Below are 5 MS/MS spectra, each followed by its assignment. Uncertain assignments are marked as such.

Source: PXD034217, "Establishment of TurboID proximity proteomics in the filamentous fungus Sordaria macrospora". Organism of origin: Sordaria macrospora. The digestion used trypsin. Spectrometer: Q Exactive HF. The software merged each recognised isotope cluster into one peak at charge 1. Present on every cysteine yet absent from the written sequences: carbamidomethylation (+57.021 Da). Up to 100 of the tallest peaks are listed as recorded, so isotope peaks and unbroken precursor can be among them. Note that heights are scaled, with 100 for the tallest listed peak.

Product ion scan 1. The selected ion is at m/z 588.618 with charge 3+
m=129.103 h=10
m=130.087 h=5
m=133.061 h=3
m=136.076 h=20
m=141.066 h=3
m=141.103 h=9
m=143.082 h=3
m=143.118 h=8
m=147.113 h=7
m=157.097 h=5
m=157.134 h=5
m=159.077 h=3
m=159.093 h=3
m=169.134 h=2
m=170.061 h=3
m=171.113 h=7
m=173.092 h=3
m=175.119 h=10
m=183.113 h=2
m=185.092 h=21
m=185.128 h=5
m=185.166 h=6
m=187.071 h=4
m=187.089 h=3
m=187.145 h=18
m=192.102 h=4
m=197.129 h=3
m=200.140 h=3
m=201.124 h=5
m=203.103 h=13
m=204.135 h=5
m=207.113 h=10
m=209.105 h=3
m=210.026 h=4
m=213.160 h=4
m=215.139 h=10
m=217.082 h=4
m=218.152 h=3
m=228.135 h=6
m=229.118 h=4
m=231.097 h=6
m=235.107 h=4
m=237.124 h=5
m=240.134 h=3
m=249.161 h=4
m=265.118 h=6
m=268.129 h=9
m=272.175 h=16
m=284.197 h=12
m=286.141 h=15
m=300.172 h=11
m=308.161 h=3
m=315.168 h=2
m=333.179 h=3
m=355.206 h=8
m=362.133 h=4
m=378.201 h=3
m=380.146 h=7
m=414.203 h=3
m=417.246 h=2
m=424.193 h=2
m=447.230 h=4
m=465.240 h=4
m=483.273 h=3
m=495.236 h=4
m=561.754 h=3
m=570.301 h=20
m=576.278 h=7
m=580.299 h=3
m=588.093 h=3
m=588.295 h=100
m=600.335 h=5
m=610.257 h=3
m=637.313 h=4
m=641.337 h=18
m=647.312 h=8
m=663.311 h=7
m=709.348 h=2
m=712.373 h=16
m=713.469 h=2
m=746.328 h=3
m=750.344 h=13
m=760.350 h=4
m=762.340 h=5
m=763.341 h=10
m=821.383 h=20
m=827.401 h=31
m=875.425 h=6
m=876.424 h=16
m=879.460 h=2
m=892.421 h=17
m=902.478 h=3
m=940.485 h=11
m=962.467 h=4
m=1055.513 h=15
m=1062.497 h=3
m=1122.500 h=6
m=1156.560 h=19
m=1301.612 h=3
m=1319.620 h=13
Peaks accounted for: y1 +K (147.113) | y2 +A (218.152) | y3 +H (355.206) | y4 +Q (483.273) | y5 +S (570.301) | y6 +A (641.337) | y7 +A (712.373) | y8 +D (827.401) | y8 2+ (414.203) | y9 +I (940.485) | y10 +D (1055.513) | y11 +T (1156.560) | y12 +Y (1319.620) | b2 +TT (203.103) | b6 (709.348) | y1-H2O (129.103) | y1-NH3 (130.087) | y2-H2O (200.140) | y2-NH3 (201.124) | y12-H2O (1301.612) | b2-H2O (185.092) | internal-YTD-H2O (362.133) | internal-LYT (378.201) | internal-YTD (380.146) | internal-ASQH (424.193) | imm. Y (136.076)
Match: TTT[+27.9949]LYTDIDAASQHAK, very low, 30% or TTTLYT[+27.9949]DIDAASQHAK, very low, 5%
These differ only in where the modification sits.
Observed mass: 1762.832 Da

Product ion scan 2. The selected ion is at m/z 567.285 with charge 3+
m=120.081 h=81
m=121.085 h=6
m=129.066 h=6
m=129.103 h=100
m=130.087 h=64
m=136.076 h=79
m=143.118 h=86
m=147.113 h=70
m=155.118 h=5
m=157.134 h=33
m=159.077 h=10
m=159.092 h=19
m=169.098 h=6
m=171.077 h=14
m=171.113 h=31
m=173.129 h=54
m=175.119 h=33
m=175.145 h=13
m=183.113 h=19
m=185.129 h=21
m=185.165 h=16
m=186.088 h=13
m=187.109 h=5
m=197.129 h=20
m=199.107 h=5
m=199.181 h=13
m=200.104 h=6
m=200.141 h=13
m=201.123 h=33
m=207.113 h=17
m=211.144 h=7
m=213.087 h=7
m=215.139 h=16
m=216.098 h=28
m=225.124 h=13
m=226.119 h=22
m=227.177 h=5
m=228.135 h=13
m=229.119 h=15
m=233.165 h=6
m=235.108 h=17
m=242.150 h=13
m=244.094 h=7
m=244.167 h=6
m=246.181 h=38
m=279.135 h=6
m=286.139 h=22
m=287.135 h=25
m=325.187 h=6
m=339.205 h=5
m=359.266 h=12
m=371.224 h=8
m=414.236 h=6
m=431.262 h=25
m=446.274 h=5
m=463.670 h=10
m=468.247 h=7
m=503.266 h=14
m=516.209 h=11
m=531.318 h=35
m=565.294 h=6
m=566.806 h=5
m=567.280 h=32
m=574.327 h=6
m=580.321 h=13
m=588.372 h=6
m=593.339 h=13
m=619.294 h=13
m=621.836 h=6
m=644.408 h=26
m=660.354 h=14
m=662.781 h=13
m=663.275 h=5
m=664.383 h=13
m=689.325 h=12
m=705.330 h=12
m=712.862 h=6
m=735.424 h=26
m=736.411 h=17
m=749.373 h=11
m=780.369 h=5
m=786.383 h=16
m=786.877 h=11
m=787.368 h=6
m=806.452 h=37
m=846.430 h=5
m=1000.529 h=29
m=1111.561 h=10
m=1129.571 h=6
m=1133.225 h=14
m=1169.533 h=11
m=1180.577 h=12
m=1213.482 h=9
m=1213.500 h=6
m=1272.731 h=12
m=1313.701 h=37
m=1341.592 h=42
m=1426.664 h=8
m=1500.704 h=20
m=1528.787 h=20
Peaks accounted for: y1 +K (147.113) | y2 +V (246.181) | y3 +I (359.266) | y5 +GD (531.318) | y6 +L (644.408) | y13 (1500.704) | y14 2+ +A (786.383) | b2 +KA (200.141) | b10 (1169.533) | b12 +GD (1341.592) | y1-H2O (129.103) | y1-NH3 (130.087) | b2-NH3 (183.113) | b8-NH3 2+ (463.670) | b12-NH3 2+ (662.781) | internal-LGD (286.139) | imm. Y (136.076) | y14 2+ M+1 (786.877)
Match: KAYEEANDLLGDIVK with a sodium ion in place of a proton (+21.982 Da) (unlocalised), high, 90%
Protein match: Pyruvate carboxylase (SMACR_05967, A0A8S8ZUM7)
Observed mass: 1698.833 Da

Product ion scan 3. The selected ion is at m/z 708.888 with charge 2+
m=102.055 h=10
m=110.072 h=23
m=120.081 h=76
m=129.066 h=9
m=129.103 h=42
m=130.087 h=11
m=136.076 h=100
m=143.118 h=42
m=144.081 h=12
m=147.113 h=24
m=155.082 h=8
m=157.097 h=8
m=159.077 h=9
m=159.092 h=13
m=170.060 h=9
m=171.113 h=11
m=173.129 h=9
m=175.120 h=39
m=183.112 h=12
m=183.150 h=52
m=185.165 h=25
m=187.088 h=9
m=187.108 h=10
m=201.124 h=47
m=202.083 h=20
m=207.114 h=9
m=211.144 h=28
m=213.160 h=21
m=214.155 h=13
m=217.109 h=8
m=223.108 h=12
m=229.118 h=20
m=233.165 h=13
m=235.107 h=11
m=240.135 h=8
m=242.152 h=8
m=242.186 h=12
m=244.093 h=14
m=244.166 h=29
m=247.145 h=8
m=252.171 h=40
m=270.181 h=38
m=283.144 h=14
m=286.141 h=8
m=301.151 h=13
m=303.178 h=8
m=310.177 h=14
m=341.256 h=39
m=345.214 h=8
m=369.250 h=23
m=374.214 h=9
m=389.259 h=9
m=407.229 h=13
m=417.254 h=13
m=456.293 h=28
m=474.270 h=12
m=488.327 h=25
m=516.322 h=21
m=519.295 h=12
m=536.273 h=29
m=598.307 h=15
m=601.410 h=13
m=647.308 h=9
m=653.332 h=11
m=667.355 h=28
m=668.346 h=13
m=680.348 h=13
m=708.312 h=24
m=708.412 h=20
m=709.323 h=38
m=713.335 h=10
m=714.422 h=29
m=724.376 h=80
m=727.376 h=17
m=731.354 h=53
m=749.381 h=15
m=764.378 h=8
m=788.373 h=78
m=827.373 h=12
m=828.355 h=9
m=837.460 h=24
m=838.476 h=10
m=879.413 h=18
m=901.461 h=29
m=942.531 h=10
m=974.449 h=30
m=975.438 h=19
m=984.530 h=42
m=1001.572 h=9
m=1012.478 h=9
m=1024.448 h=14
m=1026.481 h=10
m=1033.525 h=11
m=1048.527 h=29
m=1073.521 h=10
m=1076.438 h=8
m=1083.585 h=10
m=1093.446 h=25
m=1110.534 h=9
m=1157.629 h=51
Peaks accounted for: y1 +R (175.120) | y7 (731.354) | y8 +G (788.373) | y9 +I (901.461) | y10 +F (1048.527) | b2 +K[+27.9949]I (270.181) | b3 +V (369.250) | b4 +F (516.322) | y7-CH4SO (667.355) | y7-H2O (713.335) | y8-CH4SO (724.376) | y9-CH4SO (837.460) | y10-CH4SO (984.530) | b2-H2O (252.171) | a1 (129.103) | a2 (242.186) | a3 (341.256) | a4 (488.327) | imm. F (120.081)
Match: K[+27.9949]IVFIGPPGSAM[+15.9949]R, low, 60%
Observed mass: 1415.761 Da

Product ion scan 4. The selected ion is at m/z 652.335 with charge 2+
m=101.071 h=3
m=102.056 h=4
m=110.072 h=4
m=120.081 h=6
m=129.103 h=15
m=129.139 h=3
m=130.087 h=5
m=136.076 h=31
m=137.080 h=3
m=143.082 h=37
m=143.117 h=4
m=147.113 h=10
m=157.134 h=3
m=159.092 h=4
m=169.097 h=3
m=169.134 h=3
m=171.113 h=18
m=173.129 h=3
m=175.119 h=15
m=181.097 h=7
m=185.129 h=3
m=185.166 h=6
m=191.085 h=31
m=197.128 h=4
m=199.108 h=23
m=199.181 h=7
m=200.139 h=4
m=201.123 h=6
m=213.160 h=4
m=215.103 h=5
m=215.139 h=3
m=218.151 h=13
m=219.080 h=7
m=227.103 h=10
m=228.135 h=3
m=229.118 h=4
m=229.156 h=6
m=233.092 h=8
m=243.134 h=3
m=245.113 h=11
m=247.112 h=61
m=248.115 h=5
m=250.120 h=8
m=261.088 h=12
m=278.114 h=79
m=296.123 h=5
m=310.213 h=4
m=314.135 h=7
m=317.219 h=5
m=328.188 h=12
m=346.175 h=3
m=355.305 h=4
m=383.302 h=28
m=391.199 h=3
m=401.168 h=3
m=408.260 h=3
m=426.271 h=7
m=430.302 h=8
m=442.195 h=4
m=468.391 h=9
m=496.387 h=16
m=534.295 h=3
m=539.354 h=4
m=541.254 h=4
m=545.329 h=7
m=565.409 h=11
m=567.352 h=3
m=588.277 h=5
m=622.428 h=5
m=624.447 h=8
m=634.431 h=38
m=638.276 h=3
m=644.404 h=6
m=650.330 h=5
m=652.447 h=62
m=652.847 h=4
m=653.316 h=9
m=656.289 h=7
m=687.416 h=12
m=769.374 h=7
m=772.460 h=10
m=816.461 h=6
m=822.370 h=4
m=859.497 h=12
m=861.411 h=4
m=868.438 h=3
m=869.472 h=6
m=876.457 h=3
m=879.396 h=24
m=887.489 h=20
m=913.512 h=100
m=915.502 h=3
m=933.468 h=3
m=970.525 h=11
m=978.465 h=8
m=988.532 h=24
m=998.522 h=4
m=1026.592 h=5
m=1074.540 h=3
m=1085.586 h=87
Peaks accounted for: y1 +K (147.113) | y2 +A (218.151) | y3 +V (317.219) | y4 +L (430.302) | y5 +D (545.329) | y6 +V (644.404) | y8 +GA (772.460) | y9 +S[+27.9949] (887.489) | y10 +T (988.532) | y11 +P (1085.586) | b2 +SM (219.080) | y1-H2O (129.103) | y1-NH3 (130.087) | y2-H2O (200.139) | y2-NH3 (201.123) | y9-H2O (869.472) | y10-H2O (970.525) | y11-H2O 2+ (534.295) | a2 (191.085) | internal-GAV (228.135) | internal-PTS[+27.9949]-H2O (296.123) | internal-PTS[+27.9949] (314.135) | internal-VDL (328.188) | internal-PTS[+27.9949]GA (442.195)
Match: SMPTS[+27.9949]GAVDLVAK, high, 90%
Protein match: Phosphoglucomutase (SMACR_04221, A0A8S8ZTC5)
Observed mass: 1302.655 Da
Order taken from the database: S1-M2, G6-A7

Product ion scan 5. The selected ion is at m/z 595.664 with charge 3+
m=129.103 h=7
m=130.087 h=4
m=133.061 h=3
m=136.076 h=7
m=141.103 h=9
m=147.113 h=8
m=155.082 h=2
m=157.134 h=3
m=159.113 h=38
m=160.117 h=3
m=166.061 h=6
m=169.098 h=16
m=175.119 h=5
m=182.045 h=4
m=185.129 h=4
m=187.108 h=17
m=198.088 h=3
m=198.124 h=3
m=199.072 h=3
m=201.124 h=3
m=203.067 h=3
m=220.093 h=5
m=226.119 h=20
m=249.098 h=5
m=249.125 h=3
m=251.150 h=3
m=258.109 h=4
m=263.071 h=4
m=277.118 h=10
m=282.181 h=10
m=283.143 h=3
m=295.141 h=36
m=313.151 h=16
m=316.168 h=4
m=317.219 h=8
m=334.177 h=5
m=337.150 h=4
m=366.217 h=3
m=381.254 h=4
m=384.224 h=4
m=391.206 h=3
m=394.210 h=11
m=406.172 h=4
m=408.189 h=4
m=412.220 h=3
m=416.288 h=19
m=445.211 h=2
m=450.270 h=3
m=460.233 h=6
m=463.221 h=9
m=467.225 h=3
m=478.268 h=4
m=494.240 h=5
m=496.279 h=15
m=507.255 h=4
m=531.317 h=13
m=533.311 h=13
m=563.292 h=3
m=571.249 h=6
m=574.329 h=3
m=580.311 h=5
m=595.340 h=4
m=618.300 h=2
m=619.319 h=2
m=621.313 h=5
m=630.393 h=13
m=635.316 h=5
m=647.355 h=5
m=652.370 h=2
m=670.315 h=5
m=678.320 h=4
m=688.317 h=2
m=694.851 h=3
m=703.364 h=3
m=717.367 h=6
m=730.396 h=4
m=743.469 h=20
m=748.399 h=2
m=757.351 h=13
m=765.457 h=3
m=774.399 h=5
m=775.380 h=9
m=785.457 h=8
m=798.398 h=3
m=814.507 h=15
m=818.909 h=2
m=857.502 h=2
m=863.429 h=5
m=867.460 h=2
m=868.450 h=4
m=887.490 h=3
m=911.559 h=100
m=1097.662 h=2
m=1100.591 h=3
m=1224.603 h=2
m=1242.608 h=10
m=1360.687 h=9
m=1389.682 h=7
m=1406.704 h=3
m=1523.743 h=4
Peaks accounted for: y1 +K (147.113) | y3 +GL (317.219) | y3 2+ (159.113) | y4 +V (416.288) | y5 +D (531.317) | y7 +LV (743.469) | y8 +A (814.507) | y9 +P (911.559) | y11 +SV (1097.662) | b2 +SV (187.108) | b3 +F (334.177) | b4 +E (463.221) | y1-H2O (129.103) | y1-NH3 (130.087) | b2-H2O (169.098) | b3-H2O (316.168) | b4-H2O (445.211) | b6-H2O (670.315) | b7-H2O (757.351) | internal-AL-CO (157.134) | internal-AL (185.129) | internal-PQ-CO (198.124) | internal-PQ (226.119) | internal-FE-CO (249.125) | internal-FE (277.118) | internal-PAL (282.181) | internal-PQS-H2O (295.141) | internal-PQS (313.151) | internal-VPAL (381.254) | internal-PQSV (412.220) | internal-PALVD (496.279) | internal-PQSVPA (580.311)
Match: SVFEPQSVPALVDVGLK, very high, 99%
Protein match: Thiazole biosynthetic enzyme (SMACR_06409, A0A8S8ZIK3)
Observed mass: 1783.970 Da
Order taken from the database: S1-V2, P5-Q6, S7-V8, L11-V12, G15-L16